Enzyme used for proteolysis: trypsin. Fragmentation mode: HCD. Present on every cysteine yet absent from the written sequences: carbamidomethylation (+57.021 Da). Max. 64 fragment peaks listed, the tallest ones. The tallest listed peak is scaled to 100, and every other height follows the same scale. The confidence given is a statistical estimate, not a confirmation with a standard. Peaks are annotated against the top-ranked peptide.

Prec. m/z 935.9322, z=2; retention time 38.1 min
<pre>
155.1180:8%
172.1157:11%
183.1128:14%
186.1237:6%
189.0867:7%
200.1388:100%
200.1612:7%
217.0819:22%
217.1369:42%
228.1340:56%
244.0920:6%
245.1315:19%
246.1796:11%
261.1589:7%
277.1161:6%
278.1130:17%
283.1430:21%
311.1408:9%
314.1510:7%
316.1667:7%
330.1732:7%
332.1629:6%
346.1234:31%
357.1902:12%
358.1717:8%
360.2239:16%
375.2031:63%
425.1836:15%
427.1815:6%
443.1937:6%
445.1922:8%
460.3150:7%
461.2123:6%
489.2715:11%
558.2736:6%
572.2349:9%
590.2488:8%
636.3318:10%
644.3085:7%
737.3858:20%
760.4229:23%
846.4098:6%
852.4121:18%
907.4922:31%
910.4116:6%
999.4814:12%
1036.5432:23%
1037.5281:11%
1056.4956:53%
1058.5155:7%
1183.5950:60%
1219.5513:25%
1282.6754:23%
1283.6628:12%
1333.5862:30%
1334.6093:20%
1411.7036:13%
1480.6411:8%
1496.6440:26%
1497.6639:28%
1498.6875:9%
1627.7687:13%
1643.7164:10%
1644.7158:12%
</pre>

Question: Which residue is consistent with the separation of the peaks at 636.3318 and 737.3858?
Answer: Difference 101.0540, in line with threonine (T) (residue mass 101.0477).

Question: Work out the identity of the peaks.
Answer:
246.18 y2
360.22 y3
489.27 y4
636.33 y5
737.39 y6
852.41 y7
999.48 y8
1056.50 y9
1219.55 y10
1333.59 y11
1496.64 y12
1643.72 y13
228.13 b2
375.20 b3
357.19 b3-H2O
358.17 b3-NH3
200.14 a2
189.09 internal DT-CO
217.08 internal DT
244.09 internal EN
261.16 internal LF
277.12 internal FE
278.11 internal YN
283.14 internal FY-CO
311.14 internal FY
425.18 internal FYN
1644.72 y13 13C

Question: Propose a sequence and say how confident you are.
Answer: NLFYNYGFDTFENVK (90%)

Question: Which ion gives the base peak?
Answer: It is a2 at m/z 200.1388: the first 2 residues (NL), charge 1+, minus CO.

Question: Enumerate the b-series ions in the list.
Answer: b2 and b3.